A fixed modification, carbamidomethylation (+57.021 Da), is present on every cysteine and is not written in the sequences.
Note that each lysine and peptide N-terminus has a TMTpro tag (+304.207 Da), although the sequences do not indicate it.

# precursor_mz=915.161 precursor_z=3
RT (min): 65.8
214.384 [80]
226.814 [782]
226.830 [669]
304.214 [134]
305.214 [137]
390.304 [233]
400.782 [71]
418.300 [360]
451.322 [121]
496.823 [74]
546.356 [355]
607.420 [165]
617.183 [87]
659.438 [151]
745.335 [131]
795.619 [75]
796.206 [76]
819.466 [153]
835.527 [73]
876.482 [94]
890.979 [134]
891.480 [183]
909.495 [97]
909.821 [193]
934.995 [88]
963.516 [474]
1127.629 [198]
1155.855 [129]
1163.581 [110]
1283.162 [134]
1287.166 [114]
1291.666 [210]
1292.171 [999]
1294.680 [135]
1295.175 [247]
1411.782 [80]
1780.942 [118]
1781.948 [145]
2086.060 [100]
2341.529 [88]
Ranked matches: {"IQLCGSPTGNANVYEIDRK": "firm, 99%"}
PTMs: only the fixed ones | Monoisotopic mass: 2742.4620 Da | Cleavages seen: 11 of 18 | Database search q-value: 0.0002 | Protein's organism: Bdellovibrio bacteriovorus | Precursor neutral mass: 2742.461 Da
Fragment ions: 304.214 -> y_2^2, 305.214 -> tag ion, 390.304 -> a_1, 418.300 -> b_1, 451.322 -> y_1, 546.356 -> b_2, 607.420 -> y_2, 659.438 -> b_3, 819.466 -> b_4, 835.527 -> y_4, 876.482 -> b_5, 890.979 -> y_13^2, 891.480 -> y_13^2 M+1, 909.495 -> prec-17^3, 963.516 -> b_6, 1127.629 -> y_6, 1163.581 -> y_18^2, 1411.782 -> y_9, 1780.942 -> y_13, 1781.948 -> y_13 M+1

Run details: Species: Bdellovibrio bacteriovorus HD100. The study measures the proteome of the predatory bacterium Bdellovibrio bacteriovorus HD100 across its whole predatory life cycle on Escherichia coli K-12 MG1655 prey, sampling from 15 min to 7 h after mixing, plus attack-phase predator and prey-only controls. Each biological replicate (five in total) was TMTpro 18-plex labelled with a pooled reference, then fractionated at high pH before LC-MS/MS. The sample: strain: HD100 and K-12 MG1655; material: cell pellet; genotype: wild type; medium: Ca/HEPES buffer. Protease for the digest: trypsin. Acquired on Orbitrap Fusion Lumos.